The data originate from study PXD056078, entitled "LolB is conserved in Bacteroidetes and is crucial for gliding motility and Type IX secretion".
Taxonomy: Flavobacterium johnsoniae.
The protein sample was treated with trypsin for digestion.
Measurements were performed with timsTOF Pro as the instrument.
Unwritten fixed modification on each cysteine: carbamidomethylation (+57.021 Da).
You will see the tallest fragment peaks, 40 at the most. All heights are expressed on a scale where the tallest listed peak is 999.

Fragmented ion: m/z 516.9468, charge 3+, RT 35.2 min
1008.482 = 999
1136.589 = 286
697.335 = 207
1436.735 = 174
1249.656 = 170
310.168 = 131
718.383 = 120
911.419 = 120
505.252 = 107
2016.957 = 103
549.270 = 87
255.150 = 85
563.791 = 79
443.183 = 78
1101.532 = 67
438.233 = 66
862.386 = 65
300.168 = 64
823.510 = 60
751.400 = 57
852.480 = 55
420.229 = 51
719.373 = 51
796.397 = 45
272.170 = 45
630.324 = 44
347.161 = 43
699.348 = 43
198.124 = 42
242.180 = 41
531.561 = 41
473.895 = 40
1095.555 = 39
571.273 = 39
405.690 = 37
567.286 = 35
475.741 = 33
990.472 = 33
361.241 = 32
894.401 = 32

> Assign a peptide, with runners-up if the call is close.
  IWLKPDVMQQYK, probability 99%

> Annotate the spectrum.
| m/z | ion |
|---|---|
| 438.233 | y3+ |
| 697.335 | y5+ |
| 796.397 | y6+ |
| 911.419 | y7+ |
| 1008.482 | y8+ |
| 1136.589 | y9+ |
| 1249.656 | y10+ |
| 718.383 | y11++ |
| 300.168 | b2+ |
| 549.270 | y4-NH3+ |
| 894.401 | y7-NH3+ |
| 990.472 | y8-H2O+ |

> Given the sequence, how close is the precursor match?
Using the theoretical m/z of 516.9463, one obtains an error of +1.0 ppm.

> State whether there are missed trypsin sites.
The peptide contains none.

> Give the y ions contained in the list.
y3, y5, y6, y7, y8, y9, y10 and y11.